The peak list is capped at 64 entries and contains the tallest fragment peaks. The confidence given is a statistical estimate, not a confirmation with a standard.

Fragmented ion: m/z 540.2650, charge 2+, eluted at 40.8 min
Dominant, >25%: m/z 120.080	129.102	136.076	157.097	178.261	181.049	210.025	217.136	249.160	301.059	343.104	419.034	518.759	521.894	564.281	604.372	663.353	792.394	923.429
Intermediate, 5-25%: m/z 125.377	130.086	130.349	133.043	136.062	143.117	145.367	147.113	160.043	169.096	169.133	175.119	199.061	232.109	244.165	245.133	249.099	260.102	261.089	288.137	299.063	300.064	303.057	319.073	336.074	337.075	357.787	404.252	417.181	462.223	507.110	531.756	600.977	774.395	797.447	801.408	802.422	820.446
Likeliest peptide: [Carbamyl]-LMEVC[Carbamidomethyl]KEK [0.85]; alternatively other [0.15]
Monoisotopic mass: 1078.5151 Da; Error: +0.3 ppm; Explained intensity: 31%; Bond coverage: 6 of 7; Protein: Eukaryotic translation initiation factor 3 subunit H (Eif3h, Q91WK2); Protein positions: 173-180; Taxon: Mus musculus; Neutral mass: 1078.515 Da; Order taken from the database: K6-E7
Fragment matches:
  147.113 y1
  404.252 y3
  564.281 y4
  663.353 y5
  792.394 y6
  923.429 y7
  462.223 y7++
  157.097 b1
  288.137 b2
  417.181 b3
  130.086 y1-NH3
  129.102 a1
  531.756 p-NH3++
  133.043 immonium C(cam)

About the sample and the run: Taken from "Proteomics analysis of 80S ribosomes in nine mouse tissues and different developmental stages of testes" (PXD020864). Sample source (organism): Mus musculus. Sample conditions: material: liver; time: adult; extract: 80S ribosome (monosome) proteins. The proteins were cleaved with trypsin. Instrument: Orbitrap Fusion Lumos, HCD.